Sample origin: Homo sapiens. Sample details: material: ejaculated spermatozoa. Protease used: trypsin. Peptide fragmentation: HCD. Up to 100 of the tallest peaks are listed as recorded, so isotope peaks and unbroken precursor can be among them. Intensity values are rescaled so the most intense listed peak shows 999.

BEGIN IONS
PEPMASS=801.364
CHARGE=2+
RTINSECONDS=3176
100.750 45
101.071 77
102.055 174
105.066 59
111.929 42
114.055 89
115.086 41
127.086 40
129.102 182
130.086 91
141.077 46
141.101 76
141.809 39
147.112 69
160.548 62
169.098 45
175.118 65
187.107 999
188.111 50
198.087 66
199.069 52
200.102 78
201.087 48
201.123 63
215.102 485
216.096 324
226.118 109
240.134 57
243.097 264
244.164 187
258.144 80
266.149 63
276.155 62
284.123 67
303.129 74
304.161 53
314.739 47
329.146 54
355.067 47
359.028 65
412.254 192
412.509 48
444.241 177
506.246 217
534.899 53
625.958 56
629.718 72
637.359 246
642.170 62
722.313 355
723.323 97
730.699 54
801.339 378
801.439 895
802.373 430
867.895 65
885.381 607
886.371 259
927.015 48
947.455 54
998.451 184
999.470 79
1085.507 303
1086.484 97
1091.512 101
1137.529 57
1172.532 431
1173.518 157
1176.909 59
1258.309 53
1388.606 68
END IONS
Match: DVSQSSIYSQ[Deamidated]TEEK
Confidence in the match: secure
PTMs: deamidation on Q10
Monoisotopic mass: 1600.7104 Da
Share of listed intensity explained: 48%
Taxon: Homo sapiens
Measured neutral mass: 1600.713 Da
Ion assignments: 101.071 (Q immonium); 102.055 (E immonium); 129.102 (y1-H2O); 130.086 (y1-NH3); 147.112 (y1); 187.107 (a2); 188.111 (a2 isotope); 198.087 (int. SQ-H2O); 201.123 (int. SI); 215.102 (b2); 216.096 (int. SQ); 258.144 (y2-H2O); 276.155 (y2); 284.123 (b3-H2O); 303.129 (int. SQS); 506.246 (y4); 722.313 (y6); 723.323 (y6 isotope); 885.381 (y7); 998.451 (y8); 1085.507 (y9); 1172.532 (y10)